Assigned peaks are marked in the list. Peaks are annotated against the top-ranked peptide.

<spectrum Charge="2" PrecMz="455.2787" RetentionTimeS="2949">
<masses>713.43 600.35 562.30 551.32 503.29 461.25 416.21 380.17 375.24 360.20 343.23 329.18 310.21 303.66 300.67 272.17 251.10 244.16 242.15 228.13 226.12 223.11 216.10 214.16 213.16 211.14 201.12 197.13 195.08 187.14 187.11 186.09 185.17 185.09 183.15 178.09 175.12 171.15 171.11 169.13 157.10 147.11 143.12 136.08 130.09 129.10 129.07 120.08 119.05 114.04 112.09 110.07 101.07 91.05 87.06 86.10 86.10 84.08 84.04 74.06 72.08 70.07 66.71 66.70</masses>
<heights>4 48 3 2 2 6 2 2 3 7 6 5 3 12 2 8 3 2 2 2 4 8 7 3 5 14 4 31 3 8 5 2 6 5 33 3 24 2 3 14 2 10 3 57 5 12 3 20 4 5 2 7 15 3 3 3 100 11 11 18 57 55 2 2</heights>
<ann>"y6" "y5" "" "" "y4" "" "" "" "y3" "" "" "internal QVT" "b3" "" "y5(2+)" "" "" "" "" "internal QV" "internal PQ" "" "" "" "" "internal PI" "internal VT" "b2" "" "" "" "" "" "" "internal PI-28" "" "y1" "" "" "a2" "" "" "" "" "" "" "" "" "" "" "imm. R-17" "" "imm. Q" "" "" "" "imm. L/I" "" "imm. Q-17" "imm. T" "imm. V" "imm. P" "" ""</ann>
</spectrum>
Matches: {"VPIPQVTR": "95%"}
Elemental formula: C41H72N12O11
Error: -1.7 ppm
Share of listed intensity explained: 63%
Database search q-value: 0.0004

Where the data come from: Species listed for the study: Caenorhabditis elegans and Homo sapiens. Digestion protease: trypsin. Fragment spectra were generated by HCD and measured on Q Exactive HF.